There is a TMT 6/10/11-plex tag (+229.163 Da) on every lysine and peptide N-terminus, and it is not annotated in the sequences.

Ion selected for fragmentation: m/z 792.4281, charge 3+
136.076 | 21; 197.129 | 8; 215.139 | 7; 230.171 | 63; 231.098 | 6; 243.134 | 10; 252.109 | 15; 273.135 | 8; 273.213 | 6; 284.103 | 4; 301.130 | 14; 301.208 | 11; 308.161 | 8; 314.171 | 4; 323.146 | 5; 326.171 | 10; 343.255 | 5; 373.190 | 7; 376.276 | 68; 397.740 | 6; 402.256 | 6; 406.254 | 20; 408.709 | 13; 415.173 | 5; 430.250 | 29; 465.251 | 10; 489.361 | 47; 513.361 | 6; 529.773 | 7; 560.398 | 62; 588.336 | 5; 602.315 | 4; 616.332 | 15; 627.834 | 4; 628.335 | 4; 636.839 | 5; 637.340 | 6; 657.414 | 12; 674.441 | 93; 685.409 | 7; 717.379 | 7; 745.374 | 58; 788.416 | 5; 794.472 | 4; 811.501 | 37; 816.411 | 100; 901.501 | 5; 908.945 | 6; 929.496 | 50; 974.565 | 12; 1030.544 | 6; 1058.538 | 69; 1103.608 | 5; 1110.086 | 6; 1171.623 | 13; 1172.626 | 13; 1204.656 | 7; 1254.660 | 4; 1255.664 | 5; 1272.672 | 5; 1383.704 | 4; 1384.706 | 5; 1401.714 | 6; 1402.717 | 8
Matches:
* AEWEALEITEYHNALK | near certain
Mods: only the fixed ones
Elemental formula: C103[13C]8H169N23[15N]2O32
Precursor error: +2.1 ppm
Bond coverage: 15 of 15
Taxon: Drosophila melanogaster
Fragment matches: immonium Y = 136.076, int(IT-H2O) = 197.129, int(IT) = 215.139, cleaved tag = 230.171, int(TE) = 231.098, int(LE) = 243.134, int(HN) = 252.109, int(YH-CO) = 273.135, a1 = 273.213, int(YH) = 301.130, b1 = 301.208, int(EAL) = 314.171, int(HNA) = 323.146, y1 = 376.276, y5-NH3^2 = 397.740, a2 = 402.256, y5^2 = 406.254, int(YHN) = 415.173, b2 = 430.250, y2 = 489.361, y3 = 560.398, a3 = 588.336, b3 = 616.332, y4-NH3 = 657.414, y4 = 674.441, a4 = 717.379, b4 = 745.374, a5 = 788.416, y5-NH3 = 794.472, y5 = 811.501, b5 = 816.411, a6 = 901.501, b6 = 929.496, y6 = 974.565, a7 = 1030.544, b7 = 1058.538, y7 = 1103.608, b8 = 1171.623, b8 iso1 = 1172.626, y8 = 1204.656, b9-H2O = 1254.660, b9-H2O iso1 = 1255.664, b9 = 1272.672, b10-H2O = 1383.704, b10-H2O iso1 = 1384.706, b10 = 1401.714, b10 iso1 = 1402.717

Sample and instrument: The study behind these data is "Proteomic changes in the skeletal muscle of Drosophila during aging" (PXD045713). The sample was sourced from Drosophila melanogaster. Recorded for this sample: run type: fraction series; strain: w1118; material: thorax (skeletal muscle), male; mixed conditions: age 1 week and 8 weeks; fraction: 14. Protein cleavage by trypsin. Spectra were acquired by HCD fragmentation; the instrument was Orbitrap Fusion.